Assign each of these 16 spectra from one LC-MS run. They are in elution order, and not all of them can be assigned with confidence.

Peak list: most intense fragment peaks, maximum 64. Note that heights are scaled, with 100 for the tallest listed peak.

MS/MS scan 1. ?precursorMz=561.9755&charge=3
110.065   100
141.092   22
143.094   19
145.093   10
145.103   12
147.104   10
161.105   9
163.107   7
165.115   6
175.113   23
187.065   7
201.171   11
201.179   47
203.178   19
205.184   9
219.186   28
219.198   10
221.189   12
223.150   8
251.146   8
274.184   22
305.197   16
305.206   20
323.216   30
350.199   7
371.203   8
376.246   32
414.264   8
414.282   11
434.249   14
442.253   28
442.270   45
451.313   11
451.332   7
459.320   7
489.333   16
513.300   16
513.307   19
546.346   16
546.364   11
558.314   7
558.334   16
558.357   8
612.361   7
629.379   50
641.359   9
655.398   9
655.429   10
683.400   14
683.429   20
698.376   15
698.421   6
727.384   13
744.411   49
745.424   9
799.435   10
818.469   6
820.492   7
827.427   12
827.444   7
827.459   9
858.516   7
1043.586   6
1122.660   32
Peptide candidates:
* [+304.2054]-HAQGEIN[+0.9840]AGINVR: 98%
Peaks accounted for: 274.184 y2, 371.203 y3-NH3, 414.282 a1, 442.270 b1, 513.307 b2, 558.334 y5, 629.379 y6, 641.359 b3, 698.376 b4, 727.384 y7-NH3, 744.411 y7, 799.435 a5, 827.427 b5

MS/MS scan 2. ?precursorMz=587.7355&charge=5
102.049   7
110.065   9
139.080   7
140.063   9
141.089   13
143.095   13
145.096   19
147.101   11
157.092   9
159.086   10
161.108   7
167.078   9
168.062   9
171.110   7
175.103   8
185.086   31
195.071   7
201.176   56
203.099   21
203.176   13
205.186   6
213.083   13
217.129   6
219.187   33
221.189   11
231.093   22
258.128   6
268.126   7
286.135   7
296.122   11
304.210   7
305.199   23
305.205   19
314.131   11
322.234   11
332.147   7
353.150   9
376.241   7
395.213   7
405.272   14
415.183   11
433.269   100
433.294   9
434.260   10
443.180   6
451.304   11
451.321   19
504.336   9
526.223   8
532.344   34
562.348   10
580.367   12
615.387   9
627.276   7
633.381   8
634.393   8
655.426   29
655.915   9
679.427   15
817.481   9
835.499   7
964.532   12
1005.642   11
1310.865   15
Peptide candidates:
* [+304.2054]-QVTTTETETTQTPTK[+304.2054]VEK[+304.2054]: 99%
From protein: Ferredoxin--NADP reductase, chloroplastic (Ahy_A01g003976, A0A445EUV7) | Protein positions: 50-67 | Specificity: one end was not made by the enzyme
Peaks accounted for: 332.147 internal TTE, 405.272 a1, 433.269 b1, 451.321 y1, 504.336 a2, 532.344 b2, 562.348 y2-H2O, 580.367 y2, 615.387 b3-H2O, 633.381 b3, 655.426 y6²⁺, 679.427 y3, 817.481 b5-H2O, 835.499 b5, 964.532 b6

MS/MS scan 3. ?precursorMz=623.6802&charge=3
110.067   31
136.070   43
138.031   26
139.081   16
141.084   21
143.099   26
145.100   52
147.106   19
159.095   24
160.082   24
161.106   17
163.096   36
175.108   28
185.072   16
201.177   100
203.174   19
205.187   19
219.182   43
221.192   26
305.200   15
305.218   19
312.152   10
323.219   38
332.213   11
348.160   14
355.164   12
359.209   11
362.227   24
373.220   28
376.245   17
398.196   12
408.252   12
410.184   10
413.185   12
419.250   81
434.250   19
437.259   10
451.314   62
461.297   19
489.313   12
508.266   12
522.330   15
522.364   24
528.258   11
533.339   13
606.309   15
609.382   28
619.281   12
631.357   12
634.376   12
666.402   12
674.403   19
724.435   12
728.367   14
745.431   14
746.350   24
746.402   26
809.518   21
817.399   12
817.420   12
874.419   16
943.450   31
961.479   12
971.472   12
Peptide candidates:
* [+304.2054]-NPDN[+0.9840]AGSVSLSAK[+304.2054]: 95%
From protein: GBF-interacting protein 1 N-terminal domain-containing protein (Ahy_B03g061645, A0A444ZRL1) | Protein positions: 322-334
Peaks accounted for: 305.200 y3²⁺, 419.250 b1, 451.314 y1, 522.364 y2, 609.382 y3, 746.350 b4, 809.518 y5, 817.399 b5, 874.419 b6, 943.450 b7-H2O

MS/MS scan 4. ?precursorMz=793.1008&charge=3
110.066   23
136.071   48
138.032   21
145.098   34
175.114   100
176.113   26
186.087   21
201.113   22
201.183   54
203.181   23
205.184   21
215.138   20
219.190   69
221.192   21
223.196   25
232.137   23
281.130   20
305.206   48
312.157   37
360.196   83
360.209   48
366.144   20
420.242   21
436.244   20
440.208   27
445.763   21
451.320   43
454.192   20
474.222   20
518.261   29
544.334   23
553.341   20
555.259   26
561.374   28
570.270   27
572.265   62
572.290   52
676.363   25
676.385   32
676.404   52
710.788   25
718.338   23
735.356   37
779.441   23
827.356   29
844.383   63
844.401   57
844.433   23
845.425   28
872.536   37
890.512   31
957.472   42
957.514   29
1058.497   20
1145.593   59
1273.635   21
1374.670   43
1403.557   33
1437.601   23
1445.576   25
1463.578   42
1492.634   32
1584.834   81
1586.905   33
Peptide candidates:
* K[+304.2054]QDITITGASTLPNDEVDR: 80%
* [+304.2054]-KQDITITGASTLPNDEVDR: 5%
Too few site-determining ions to place the modification firmly.
Peaks accounted for for the leading candidate: 445.763 b5²⁺, 518.261 y4, 544.334 b2-NH3, 561.374 b2, 676.385 b3, 735.356 y14-H2O²⁺, 827.356 y7-NH3, 844.383 y7, 890.512 b5, 957.472 y8, 1058.497 y9, 1374.670 y13

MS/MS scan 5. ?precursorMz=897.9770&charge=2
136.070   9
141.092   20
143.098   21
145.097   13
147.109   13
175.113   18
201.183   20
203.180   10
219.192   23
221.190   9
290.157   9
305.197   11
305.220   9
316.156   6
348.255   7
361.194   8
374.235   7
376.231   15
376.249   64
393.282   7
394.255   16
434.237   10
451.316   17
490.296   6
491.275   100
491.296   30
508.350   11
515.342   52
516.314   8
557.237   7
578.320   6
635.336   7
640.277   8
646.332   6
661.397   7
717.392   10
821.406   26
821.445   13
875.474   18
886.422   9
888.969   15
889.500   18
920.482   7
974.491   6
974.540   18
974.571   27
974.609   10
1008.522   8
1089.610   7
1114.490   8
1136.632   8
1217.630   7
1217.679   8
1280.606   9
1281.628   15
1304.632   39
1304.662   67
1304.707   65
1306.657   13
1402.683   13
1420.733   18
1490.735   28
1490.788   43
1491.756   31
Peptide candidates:
* [+304.2054]-AN[+0.9840]SGADVSASDLINR: 99%
From protein: Arf-GAP domain-containing protein (Ahy_A01g004093, A0A445EVC7) | Protein positions: 305-319
Peaks accounted for: 316.156 internal SDL, 348.255 a1, 376.249 b1, 491.275 b2, 515.342 y4, 578.320 b3, 635.336 b4, 717.392 y6, 821.406 b6, 875.474 y8, 888.969 prec-H2O²⁺, 920.482 b7, 974.540 y9, 1217.630 y12, 1280.606 b11, 1304.632 y13, 1402.683 y14-NH3

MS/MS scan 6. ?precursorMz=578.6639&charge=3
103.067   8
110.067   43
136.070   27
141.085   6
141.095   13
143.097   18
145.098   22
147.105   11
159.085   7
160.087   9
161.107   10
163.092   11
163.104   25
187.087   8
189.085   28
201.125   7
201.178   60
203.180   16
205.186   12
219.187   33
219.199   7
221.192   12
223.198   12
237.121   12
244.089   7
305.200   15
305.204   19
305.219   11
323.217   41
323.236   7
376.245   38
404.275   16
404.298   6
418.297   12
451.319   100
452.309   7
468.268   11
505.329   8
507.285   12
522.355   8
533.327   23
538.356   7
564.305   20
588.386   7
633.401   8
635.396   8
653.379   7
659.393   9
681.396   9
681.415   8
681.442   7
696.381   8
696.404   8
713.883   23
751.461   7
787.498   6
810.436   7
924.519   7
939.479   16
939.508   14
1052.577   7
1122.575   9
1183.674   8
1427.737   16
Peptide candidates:
* [+304.2054]-IDYGGELTEK[+304.2054] isolated at M+1: 99%
Peaks accounted for: 418.297 b1, 451.319 y1, 505.329 a2, 533.327 b2, 681.415 y3, 696.381 b3, 810.436 b5, 939.479 b6, 1052.577 b7

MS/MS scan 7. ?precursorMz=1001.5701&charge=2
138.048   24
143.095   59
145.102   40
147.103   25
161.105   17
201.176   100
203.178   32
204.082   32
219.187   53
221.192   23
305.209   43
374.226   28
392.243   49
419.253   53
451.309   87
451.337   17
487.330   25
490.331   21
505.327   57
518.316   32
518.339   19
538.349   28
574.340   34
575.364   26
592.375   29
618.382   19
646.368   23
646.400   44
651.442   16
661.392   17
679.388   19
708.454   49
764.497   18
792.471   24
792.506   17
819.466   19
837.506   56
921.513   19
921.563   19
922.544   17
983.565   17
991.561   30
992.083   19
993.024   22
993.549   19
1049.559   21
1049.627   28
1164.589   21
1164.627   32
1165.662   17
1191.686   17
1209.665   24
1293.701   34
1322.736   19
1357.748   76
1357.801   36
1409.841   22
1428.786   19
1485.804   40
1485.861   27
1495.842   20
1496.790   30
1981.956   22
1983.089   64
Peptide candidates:
* [+304.2054]-SISSLEQDEGLSK[+304.2054] isolated at M+1: 50%
* [+304.2054]-SLSSLEQDEGLSK[+304.2054] isolated at M+1: 50%
Mass alone cannot separate the I and L versions.
Peaks accounted for for the leading candidate: 392.243 b1, 505.327 b2, 538.349 y2, 574.340 b3-H2O, 651.442 y3, 661.392 b4-H2O, 679.388 b4, 708.454 y4, 792.471 b5, 837.506 y5, 921.513 b6, 1049.559 b7, 1164.589 b8, 1322.736 y9, 1496.790 y11

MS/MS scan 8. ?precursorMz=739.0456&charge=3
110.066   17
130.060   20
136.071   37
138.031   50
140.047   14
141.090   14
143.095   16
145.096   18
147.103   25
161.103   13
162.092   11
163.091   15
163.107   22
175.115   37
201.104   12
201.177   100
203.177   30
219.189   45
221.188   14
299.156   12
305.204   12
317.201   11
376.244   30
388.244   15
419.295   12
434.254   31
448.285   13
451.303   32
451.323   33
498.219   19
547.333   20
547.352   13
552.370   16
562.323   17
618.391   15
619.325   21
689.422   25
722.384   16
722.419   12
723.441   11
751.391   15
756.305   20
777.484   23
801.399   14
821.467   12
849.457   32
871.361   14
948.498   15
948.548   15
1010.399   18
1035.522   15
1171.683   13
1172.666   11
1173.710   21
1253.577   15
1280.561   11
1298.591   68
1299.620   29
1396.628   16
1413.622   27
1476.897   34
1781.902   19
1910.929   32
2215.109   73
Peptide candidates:
* [+304.2054]-ELAALN[+0.9840]GTIRDEEYC[+57.0215]R: 85%
Peaks accounted for: 434.254 b1, 498.219 y3, 547.352 b2, 618.391 b3, 689.422 b4, 756.305 y5, 1010.399 y7-NH3, 1280.561 y10-H2O, 1298.591 y10, 1413.622 y11, 2215.109 prec

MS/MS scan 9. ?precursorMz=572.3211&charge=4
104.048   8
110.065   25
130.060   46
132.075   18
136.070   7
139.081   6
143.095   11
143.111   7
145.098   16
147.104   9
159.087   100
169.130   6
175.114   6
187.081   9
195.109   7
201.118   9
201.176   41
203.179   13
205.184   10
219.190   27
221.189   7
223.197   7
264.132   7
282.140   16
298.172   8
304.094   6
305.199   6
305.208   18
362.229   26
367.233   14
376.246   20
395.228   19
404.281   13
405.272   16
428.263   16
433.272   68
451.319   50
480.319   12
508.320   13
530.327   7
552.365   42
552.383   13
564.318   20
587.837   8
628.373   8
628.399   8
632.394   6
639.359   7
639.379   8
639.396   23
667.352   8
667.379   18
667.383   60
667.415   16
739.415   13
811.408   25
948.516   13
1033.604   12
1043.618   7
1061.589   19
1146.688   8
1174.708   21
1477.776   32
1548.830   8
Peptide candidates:
* [+304.2054]-GAPHPPSLLMGDAWTK[+304.2054]: 99%
Peaks accounted for: 304.094 internal MGD, 362.229 b1, 395.228 internal PPSL, 405.272 a2, 433.272 b2, 451.319 y1, 530.327 b3, 552.365 y2, 587.837 b9²⁺, 667.383 b4, 948.516 b7, 1033.604 a8, 1061.589 b8, 1146.688 a9, 1174.708 b9, 1477.776 b12, 1548.830 b13

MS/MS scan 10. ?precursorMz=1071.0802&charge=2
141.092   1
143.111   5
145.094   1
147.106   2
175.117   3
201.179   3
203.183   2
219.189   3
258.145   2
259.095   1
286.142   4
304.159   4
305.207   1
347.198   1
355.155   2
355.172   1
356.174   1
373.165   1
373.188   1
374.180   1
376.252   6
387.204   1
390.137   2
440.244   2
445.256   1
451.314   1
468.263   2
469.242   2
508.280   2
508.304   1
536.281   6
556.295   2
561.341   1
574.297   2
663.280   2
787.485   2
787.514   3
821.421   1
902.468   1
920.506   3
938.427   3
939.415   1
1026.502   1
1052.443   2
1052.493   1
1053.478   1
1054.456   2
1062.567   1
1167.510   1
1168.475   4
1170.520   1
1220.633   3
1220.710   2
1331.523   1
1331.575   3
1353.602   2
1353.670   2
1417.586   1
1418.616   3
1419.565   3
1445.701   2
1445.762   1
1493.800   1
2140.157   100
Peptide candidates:
* [+304.2054]-AC[+57.0215]PSTVSC[+57.0215]ADIITLATR isolated at M+1: 80%
Peaks accounted for: 175.117 y1, 347.198 y3, 376.252 b1, 508.280 a2, 536.281 b2, 561.341 y5, 787.514 y7, 821.421 b5, 902.468 b6-H2O, 1220.633 y11, 1353.602 b10

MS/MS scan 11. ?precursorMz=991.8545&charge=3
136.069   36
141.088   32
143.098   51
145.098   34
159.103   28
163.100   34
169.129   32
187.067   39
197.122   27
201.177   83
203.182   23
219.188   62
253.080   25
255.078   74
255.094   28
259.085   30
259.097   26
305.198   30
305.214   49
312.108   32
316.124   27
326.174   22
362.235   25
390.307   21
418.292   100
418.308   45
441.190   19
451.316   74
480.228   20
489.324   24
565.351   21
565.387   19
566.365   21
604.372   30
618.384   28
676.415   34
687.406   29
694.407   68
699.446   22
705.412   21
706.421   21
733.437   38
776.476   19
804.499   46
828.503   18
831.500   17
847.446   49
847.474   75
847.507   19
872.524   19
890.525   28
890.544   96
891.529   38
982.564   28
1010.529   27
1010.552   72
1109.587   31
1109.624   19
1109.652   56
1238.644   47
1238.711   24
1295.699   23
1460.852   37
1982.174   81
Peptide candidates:
* [+304.2054]-IWENYVEGEEVSN[+0.9840]GATPVENK[+304.2054]: 45%
* [+304.2054]-IWENYVEGEEVSNGATPVENK[+304.2054] isolated at M+1: 40%
The extra dalton could be deamidation or an isotope peak.
Peaks accounted for for the leading candidate: 305.214 whole tag, 390.307 a1, 418.292 b1, 451.316 y1, 565.351 y2, 604.372 b2, 694.407 y3, 705.412 a3, 847.474 b4, 872.524 y5-H2O, 890.525 y5, 1010.529 b5, 1109.587 b6, 1238.644 b7

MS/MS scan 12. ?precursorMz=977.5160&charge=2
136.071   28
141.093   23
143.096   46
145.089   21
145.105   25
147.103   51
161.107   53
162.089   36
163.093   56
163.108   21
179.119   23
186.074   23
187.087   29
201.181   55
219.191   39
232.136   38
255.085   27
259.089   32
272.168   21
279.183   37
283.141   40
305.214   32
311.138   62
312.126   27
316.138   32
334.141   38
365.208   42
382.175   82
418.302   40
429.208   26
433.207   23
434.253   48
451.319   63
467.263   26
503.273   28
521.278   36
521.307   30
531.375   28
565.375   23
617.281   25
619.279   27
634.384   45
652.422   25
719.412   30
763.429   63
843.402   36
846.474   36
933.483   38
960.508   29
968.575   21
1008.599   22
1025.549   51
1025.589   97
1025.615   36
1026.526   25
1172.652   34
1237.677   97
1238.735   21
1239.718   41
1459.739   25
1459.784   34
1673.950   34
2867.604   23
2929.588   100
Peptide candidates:
* FYAISAEFPEFSNK[+304.2054]: 70%
Peaks accounted for: 283.141 a2, 305.214 whole tag, 311.138 b2, 382.175 b3, 451.319 y1, 634.384 y3-H2O, 1025.549 y6, 1459.739 y10

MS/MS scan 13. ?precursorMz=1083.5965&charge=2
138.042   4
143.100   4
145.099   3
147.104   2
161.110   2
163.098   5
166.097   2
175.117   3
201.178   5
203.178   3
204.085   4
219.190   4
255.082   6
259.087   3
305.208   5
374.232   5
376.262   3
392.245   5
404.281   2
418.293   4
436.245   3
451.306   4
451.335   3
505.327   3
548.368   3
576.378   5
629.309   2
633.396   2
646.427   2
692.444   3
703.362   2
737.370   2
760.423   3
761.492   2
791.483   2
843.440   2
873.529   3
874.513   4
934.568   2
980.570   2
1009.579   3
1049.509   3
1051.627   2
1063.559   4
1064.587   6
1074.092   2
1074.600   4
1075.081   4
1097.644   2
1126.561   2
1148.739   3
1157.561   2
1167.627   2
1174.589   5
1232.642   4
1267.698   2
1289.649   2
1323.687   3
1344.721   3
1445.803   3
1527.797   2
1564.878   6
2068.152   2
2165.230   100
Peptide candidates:
* [+304.2054]-SLAGSTIGGEDLLQNVMR isolated at M+1: 80%
Peaks accounted for: 175.117 y1, 392.245 b1, 505.327 b2, 548.368 a3, 633.396 b4, 760.423 y6, 934.568 b7, 1074.092 prec-H2O²⁺, 1074.600 prec-H2O²⁺ iso1, 1157.561 y10-NH3, 1174.589 y10

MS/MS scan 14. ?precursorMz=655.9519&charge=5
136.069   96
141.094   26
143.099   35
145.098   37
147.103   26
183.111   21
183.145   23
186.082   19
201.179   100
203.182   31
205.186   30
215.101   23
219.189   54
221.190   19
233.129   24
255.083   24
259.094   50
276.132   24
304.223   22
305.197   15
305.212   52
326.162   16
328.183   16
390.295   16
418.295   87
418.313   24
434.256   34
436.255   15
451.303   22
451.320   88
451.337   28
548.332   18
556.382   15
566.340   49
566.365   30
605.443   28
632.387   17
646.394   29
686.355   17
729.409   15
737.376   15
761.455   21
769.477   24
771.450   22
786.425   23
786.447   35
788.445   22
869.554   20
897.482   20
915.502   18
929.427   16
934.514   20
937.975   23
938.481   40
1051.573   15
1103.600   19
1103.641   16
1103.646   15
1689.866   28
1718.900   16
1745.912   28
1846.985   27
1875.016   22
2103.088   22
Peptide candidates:
* [+304.2054]-IVDEWRPWSTN[+0.9840]GQVAGFIQGYDK[+304.2054]: 85%
Peaks accounted for: 276.132 internal AGF, 305.212 whole tag, 390.295 a1, 418.295 b1, 451.320 y1, 548.332 y2-H2O, 566.340 y2, 632.387 b3, 729.409 y3, 786.425 y4, 937.975 b13²⁺, 938.481 b13²⁺ iso1, 1103.600 b6, 1689.866 b11

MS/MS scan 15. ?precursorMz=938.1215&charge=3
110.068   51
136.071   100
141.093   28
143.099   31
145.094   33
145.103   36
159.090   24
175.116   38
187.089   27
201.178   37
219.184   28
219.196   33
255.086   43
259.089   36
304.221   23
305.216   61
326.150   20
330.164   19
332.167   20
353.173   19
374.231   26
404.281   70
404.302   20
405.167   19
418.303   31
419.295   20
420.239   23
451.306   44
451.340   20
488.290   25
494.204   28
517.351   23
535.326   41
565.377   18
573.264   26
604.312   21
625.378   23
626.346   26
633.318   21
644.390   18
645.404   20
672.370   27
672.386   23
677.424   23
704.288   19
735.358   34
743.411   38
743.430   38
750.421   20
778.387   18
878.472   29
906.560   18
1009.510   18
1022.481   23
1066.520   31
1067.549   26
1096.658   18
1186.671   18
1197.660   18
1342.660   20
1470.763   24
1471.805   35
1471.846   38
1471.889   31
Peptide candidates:
* [+304.2054]-VMHAYVDSFDFQGMQFDEAIR isolated at M+2: 65%
* [+304.2054]-VMHAYVDSFDFQGMEFDEAIR isolated at M+1: 10%
* [+304.2054]-VMHAYVDSFDFQ[+0.9840]GMQFDEAIR isolated at M+1: 10%
Peaks accounted for for the leading candidate: 175.116 y1, 305.216 whole tag, 404.281 b1, 488.290 y4, 535.326 b2, 604.312 b8²⁺, 644.390 a3, 672.386 b3, 735.358 b10²⁺, 743.411 b4, 1022.481 b15-NH3²⁺, 1066.520 y9

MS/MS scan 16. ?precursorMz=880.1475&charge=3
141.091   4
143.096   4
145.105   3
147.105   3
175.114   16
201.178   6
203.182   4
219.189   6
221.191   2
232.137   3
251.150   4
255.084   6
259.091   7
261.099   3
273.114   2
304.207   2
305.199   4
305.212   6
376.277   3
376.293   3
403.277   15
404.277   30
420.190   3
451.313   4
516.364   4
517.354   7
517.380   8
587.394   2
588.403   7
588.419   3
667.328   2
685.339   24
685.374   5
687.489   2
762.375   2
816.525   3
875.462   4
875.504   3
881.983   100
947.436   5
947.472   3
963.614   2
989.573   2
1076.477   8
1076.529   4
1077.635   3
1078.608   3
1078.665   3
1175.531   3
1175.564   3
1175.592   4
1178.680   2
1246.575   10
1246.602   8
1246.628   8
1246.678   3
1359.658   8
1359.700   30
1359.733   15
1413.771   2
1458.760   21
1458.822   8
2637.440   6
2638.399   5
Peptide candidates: unassigned

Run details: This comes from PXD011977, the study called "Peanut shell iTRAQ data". Source species: Arachis hypogaea. Recorded for this sample: run type: fraction series; material: shell; extract: high-pH reversed-phase peptide fraction; itraq channels: mixed treatment conditions. Proteins were cut into peptides with trypsin. Instrument: TripleTOF 5600.